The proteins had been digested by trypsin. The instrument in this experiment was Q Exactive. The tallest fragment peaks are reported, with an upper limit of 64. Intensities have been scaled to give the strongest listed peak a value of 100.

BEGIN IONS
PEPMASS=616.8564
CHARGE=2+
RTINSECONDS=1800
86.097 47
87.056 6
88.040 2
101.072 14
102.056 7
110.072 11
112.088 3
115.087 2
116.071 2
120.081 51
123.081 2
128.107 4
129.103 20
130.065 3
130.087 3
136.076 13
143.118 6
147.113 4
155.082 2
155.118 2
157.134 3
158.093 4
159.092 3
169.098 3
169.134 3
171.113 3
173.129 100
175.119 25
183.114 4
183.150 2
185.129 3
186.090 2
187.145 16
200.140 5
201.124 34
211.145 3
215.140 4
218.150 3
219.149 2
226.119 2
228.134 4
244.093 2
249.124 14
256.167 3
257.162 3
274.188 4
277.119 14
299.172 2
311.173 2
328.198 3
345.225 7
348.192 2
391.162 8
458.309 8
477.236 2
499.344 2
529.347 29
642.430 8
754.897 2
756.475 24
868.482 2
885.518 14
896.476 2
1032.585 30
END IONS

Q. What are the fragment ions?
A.
  175.119 y1 +R
  274.188 y2 +V
  345.225 y3 +A
  458.309 y4 +L
  529.347 y5 +A
  642.430 y6 +I
  756.475 y7 +N
  885.518 y8 +E
  1032.585 y9 +F
  201.124 b2 +TV
  348.192 b3 +F
  477.236 b4 +E
  158.093 y1-NH3
  257.162 y2-NH3
  328.198 y3-NH3
  183.114 b2-H2O
  173.129 a2
  143.118 internal AV-CO
  157.134 internal IA-CO
  171.113 internal AV
  185.129 internal IA
  200.140 internal NI-CO
  228.134 internal NI
  244.093 internal EN
  249.124 internal FE-CO
  256.167 internal ALA
  277.119 internal FE
  299.172 internal NIA
  391.162 internal FEN
  86.097 imm(L/I)
  87.056 imm(N)
  102.056 imm(E)
  112.088 imm(R-NH3)
  120.081 imm(F)

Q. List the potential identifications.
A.
1) TVFENIALAVR | 99%